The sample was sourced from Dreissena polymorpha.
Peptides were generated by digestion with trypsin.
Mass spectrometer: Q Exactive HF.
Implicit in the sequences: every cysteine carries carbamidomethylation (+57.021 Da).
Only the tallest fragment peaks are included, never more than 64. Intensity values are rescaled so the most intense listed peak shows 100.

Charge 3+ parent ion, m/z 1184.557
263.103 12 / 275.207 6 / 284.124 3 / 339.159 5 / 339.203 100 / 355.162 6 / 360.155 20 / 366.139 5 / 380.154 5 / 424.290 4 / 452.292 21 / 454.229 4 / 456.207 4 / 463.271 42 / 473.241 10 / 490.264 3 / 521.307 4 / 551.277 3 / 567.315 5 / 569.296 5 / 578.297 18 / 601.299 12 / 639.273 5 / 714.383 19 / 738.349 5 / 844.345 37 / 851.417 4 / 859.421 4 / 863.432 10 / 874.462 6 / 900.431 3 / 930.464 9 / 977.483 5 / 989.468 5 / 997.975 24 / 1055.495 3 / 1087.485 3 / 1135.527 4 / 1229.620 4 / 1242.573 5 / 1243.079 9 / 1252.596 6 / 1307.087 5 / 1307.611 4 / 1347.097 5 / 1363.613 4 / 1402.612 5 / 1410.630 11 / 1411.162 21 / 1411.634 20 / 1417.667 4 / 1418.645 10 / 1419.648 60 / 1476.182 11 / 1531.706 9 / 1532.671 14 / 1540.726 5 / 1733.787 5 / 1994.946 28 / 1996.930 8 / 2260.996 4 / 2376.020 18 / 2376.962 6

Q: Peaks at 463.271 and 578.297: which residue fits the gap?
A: They sit 115.026 apart, and that matches aspartate (D) (residue mass 115.027).

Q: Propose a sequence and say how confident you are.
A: DFPLQLPQETLCDPTCREVFQNGLDDGMKK
P(correct): 99%

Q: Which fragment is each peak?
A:
m/z 263.103: b(2)
m/z 275.207: y(2)
m/z 339.203: internal PLQ
m/z 355.162: internal PQE
m/z 360.155: b(3)
m/z 456.207: internal PQET
m/z 463.271: y(4)
m/z 473.241: b(4)
m/z 569.296: internal PQETL
m/z 578.297: y(5)
m/z 601.299: b(5)
m/z 714.383: b(6)
m/z 863.432: y(8)
m/z 977.483: y(9)
m/z 989.468: y(17)-NH3^2+
m/z 997.975: y(17)^2+
m/z 1055.495: y(18)^2+
m/z 1242.573: y(21)^2+
m/z 1243.079: y(21)^2+ isotope
m/z 1252.596: y(11)
m/z 1307.087: y(22)^2+
m/z 1410.630: y(24)-H2O^2+
m/z 1419.648: y(24)^2+
m/z 1476.182: y(25)^2+
m/z 1531.706: y(26)-NH3^2+
m/z 1994.946: y(17)

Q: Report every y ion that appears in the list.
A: y2, y4, y5, y8, y9, y11, y17, y18, y21, y22, y24 and y25.

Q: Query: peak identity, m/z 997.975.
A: m/z: 997.975 | Ion: y(17)^2+ | Description: the last 17 residues (PTCREVFQNGLDDGMKK), charge 2+

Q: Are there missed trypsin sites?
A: Total missed: 2 (after R17 and K29).